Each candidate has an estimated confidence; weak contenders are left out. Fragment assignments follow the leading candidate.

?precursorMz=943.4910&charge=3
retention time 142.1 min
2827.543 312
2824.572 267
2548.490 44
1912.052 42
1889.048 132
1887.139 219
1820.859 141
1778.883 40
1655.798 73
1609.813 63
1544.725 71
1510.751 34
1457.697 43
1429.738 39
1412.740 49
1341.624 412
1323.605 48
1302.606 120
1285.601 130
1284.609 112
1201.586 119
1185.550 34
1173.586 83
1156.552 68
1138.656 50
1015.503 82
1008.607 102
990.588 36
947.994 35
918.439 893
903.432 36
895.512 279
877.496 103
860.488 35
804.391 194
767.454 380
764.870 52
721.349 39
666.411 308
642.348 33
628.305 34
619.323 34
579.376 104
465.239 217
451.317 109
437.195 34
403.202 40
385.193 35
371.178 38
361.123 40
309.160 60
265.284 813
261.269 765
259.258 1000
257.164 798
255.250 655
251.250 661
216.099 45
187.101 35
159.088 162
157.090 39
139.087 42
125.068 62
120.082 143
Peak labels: y1+ +K[TMTpro] 451.32; y2+ +Q 579.38; y3+ +S 666.41; y4+ +T 767.45; y5+ +Q 895.51; y6+ +L 1008.61; b1+ +[TMTpro]-C[Carbamidomethyl] 465.24; b3+ +PG 619.32; b5+ +GQ 804.39; b6+ +N 918.44; b7+ +P 1015.50; b8+ +W 1201.59; b9+ +T 1302.61; b14+ 1820.86; y5-H2O+ 877.50; y6-H2O+ 990.59; y7-NH3+ 1138.66; b9-H2O+ 1284.61; b9-NH3+ 1285.60; b10-H2O+ 1341.62; b13-H2O+ 1655.80; PWTGVS internal 628.31; Imm-F 120.08
Candidates:
#1 [TMTpro]-C[Carbamidomethyl]PGGQNPWTGVSQFLQTSQK[TMTpro] (very strong, 99%)
Monoisotopic mass: 2827.4572 Da
Error: -2.1 ppm
Backbone bonds with an ion: 13 of 19
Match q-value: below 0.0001
Observed mass: 2827.451 Da
Stretches of unproven order: P2-G3, G4-Q5, G10-F14

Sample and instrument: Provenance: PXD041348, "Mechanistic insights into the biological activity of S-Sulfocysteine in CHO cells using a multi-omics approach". Taxon: Cricetulus griseus. The proteins had been digested by trypsin. Spectrometer: timsTOF Pro.